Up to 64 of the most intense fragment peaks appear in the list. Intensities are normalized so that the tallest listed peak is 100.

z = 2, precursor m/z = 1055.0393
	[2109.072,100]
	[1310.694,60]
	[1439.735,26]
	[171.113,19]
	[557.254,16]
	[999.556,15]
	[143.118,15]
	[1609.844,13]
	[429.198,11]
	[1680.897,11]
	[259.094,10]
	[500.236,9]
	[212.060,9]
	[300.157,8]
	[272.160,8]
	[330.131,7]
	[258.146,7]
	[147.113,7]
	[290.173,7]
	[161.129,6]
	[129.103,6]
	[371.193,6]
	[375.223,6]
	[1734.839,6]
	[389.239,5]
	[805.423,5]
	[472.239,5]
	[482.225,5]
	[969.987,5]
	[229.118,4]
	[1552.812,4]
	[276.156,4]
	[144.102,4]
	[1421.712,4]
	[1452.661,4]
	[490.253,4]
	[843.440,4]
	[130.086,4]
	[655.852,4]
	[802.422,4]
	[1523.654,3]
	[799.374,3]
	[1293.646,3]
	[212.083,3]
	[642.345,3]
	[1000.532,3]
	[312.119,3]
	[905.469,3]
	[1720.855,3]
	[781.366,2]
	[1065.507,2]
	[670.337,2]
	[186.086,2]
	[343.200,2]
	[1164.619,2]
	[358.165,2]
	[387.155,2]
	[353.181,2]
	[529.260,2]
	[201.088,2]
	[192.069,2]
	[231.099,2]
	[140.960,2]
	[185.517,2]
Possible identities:
1. AVEEAGIEPVDRPE[Methyl]IDVEK [80%]
Peak labels: [(147.11, "y1"), (276.16, "y2"), (375.22, "y3"), (490.25, "y4"), (843.44, "y7"), (999.56, "y8"), (1310.69, "y11"), (655.85, "y11²⁺"), (1439.74, "y12"), (1552.81, "y13"), (1609.84, "y14"), (805.42, "y14²⁺"), (1680.90, "y15"), (905.47, "y16²⁺"), (969.99, "y17²⁺"), (171.11, "b2"), (300.16, "b3"), (429.20, "b4"), (500.24, "b5"), (557.25, "b6"), (670.34, "b7"), (799.37, "b8"), (1734.84, "b16"), (129.10, "y1-H2O"), (130.09, "y1-NH3"), (258.15, "y2-H2O"), (472.24, "y4-H2O"), (1293.65, "y11-NH3"), (1421.71, "y12-H2O"), (482.23, "b5-H2O"), (781.37, "b8-H2O"), (143.12, "a2"), (272.16, "a3"), (529.26, "a6"), (642.35, "a7"), (2109.07, "precursor"), (201.09, "internal EA"), (229.12, "internal VE"), (231.10, "internal EE-CO"), (259.09, "internal EE"), (312.12, "internal EEA-H2O"), (330.13, "internal EEA"), (371.19, "internal EAGI")]

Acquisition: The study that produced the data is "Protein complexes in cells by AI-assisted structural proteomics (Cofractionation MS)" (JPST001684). The sample under study is from Bacillus subtilis subsp. subtilis str. 168. B. subtilis 168 cells crosslinked in cell with DSSO or untreated, lysed, native size-exclusion co-fractionation, trypsin digestion, C18 cleanup; label-free LC-MS/MS on Q Exactive HF with Ultimate 3000, 90 min gradient; MaxQuant peak lists. Conditions of this sample: strain: 168. Proteins were digested with trypsin.